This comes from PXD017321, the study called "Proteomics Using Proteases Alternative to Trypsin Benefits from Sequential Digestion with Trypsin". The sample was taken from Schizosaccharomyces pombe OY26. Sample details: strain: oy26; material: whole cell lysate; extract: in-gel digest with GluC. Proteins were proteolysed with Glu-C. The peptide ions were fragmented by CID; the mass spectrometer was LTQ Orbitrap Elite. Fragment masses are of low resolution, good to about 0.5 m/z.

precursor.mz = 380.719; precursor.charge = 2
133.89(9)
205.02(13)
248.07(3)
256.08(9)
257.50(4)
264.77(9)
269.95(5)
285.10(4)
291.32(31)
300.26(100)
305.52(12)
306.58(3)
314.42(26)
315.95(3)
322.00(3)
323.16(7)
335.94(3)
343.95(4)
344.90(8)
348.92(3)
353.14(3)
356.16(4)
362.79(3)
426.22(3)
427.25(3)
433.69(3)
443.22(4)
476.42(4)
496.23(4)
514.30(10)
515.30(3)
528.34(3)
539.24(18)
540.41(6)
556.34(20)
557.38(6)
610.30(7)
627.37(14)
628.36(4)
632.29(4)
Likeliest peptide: KRASIAD, probability 70%; alternatively KRISAAD, probability 25%
Measured neutral mass: 759.423 Da
Peak annotations for the first candidate:
133.89(9) <y1>
205.02(13) <y2>
248.07(3) <unknown>
256.08(9) <unknown>
257.50(4) <unknown>
264.77(9) <unknown>
269.95(5) <unknown>
285.10(4) <b2>
291.32(31) <unknown>
300.26(100) <unknown>
305.52(12) <unknown>
306.58(3) <unknown>
314.42(26) <b6^2+>
315.95(3) <unknown>
322.00(3) <unknown>
323.16(7) <unknown>
335.94(3) <unknown>
343.95(4) <unknown>
344.90(8) <unknown>
348.92(3) <unknown>
353.14(3) <unknown>
356.16(4) <b3>
362.79(3) <unknown>
426.22(3) <b4-NH3>
427.25(3) <unknown>
433.69(3) <unknown>
443.22(4) <b4>
476.42(4) <unknown>
496.23(4) <unknown>
514.30(10) <unknown>
515.30(3) <unknown>
528.34(3) <a5>
539.24(18) <b5-NH3>
540.41(6) <b5-NH3 isotope>
556.34(20) <b5>
557.38(6) <b5 isotope>
610.30(7) <b6-NH3>
627.37(14) <b6>
628.36(4) <b6 isotope>
632.29(4) <y6>